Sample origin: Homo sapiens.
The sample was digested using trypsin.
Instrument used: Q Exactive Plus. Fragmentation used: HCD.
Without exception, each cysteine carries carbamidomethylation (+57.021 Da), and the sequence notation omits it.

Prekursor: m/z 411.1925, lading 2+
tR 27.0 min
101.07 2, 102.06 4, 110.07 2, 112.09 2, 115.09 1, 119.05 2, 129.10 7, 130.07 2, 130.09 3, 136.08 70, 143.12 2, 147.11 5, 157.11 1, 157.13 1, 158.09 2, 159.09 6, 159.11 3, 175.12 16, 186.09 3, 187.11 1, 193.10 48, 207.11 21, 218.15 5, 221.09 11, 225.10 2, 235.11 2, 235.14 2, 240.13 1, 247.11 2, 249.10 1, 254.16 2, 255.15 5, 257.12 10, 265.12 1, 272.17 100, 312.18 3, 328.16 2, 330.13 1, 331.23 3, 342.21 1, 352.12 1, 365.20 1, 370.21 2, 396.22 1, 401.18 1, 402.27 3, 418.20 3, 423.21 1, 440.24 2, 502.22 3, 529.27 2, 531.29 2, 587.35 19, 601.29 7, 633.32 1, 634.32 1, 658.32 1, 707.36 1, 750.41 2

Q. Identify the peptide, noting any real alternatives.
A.
1. GYVDDPR 90%

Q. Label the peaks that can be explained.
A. 175.12 is y(1) | 272.17 is y(2) | 502.22 is y(4) | 601.29 is y(5) | 221.09 is b(2) | 157.11 is y(1)-H2O | 158.09 is y(1)-NH3 | 254.16 is y(2)-H2O | 255.15 is y(2)-NH3 | 193.10 is a(2) | 330.13 is int VDD | 112.09 is R-NH3 immonium | 136.08 is Y immonium